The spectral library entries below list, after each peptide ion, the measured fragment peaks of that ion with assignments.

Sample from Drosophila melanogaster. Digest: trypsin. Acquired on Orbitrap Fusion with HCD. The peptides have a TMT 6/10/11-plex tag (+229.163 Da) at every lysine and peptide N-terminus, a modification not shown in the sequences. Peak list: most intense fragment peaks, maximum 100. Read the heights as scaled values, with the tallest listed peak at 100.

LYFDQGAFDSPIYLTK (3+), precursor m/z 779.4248
120.081 45 imm(F)
133.061 2
136.076 13 imm(Y)
157.097 3 internal SP-CO
167.082 2 internal SP-H2O
176.159 3
183.149 39 internal PI-CO
185.092 5 internal SP
186.087 2 internal QG
188.159 2
191.118 3 internal AF-CO
203.066 7 internal DS
211.144 21 internal PI
219.113 2 internal AF
230.170 39 tag ion
235.107 3 internal FD-CO
244.092 4 internal DQ
248.180 2
249.160 8 internal IY-CO
254.113 3
263.102 17 internal FD
277.154 3 internal IY
280.165 2 internal SPI-H2O
282.108 4 internal DSP-H2O
284.087 1
298.176 5 internal SPI
300.119 2 internal DSP
301.114 2 internal DQG
315.259 8 a1
332.124 9 internal FDS-H2O
334.139 2 internal AFD
343.254 24 b1
350.134 8 internal FDS
368.233 1 y4-H2O^2+
374.207 10 internal PIY
376.275 56 y1
384.709 5
391.160 3 internal FDQ
393.223 4
401.181 2
413.202 1 internal DSPI
414.291 2
433.297 3
445.733 2
448.739 5
459.312 3 y2-H2O
459.730 1
461.239 2 internal SPIY
468.244 3
468.737 2
469.237 2
476.319 2
477.249 25
477.323 100 y2
487.308 2
489.358 2
506.317 36 b2
512.209 5
512.768 4
562.250 2
572.301 2
572.396 4 y3-H2O
589.405 2
590.407 68 y3
625.390 5 a3
653.385 26 b3
670.413 3
687.833 2
696.427 2
734.393 2
735.460 5 y4-H2O
752.469 2
753.470 77 y4
768.412 62 b4
785.438 7
866.554 14 y5
868.476 4 a5
896.471 20 b5
935.482 2 b6-H2O
936.466 4 b6-NH3
945.599 2 y6-H2O
953.492 42 b6
963.607 23 y6
996.534 14 a7
1006.518 3 b7-H2O
1007.503 5 b7-NH3
1024.529 54 b7
1050.638 6 y7
1143.601 3 a8
1165.665 4 y8
1171.596 8 b8
1269.607 1 b9-NH3
1286.624 17 b9
1287.626 18 b9 iso1
1345.660 2 a10
1346.661 3 a10 iso1
1355.645 10 b10-H2O
1356.647 14 b10-H2O iso1
1373.655 11 b10
1374.659 12 b10 iso1
Assignment confidence: 0.99